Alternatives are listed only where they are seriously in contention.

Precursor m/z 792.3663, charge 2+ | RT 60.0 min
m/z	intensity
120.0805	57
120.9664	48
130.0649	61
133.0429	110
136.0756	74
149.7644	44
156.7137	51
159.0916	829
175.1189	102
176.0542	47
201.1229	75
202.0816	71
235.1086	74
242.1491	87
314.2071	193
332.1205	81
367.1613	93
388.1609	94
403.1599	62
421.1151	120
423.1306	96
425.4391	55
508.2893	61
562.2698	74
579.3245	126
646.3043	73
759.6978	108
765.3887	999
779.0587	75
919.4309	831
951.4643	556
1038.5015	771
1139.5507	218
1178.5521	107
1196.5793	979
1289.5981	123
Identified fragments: y1 +R = 175.1189; y4 +GYI = 508.2893; y5 +A = 579.3245; y7 +GE = 765.3887; y8 +W = 951.4643; y9 +S = 1038.5015; y10 +T = 1139.5507; y11 +G = 1196.5793; b2 +NS = 202.0816; b3 +W = 388.1609; y11-H2O = 1178.5521; immonium Y = 136.0756; immonium W = 159.0916
Sequences that fit:
1) NSWGTSWGEAGYIR (prob. 0.99)
Molecular formula: C71H98N20O22 | Intensity explained: 65% | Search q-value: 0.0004 | Organism: Paramecium tetraurelia | Order not fixed by the main ion series: N1-S2, G8-E9, G11-I13

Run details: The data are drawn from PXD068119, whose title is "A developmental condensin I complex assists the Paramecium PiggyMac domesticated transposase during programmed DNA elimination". Species sampled: Paramecium tetraurelia. Protease for the digest: trypsin. Tandem mass spectra were obtained on timsTOF Pro 2.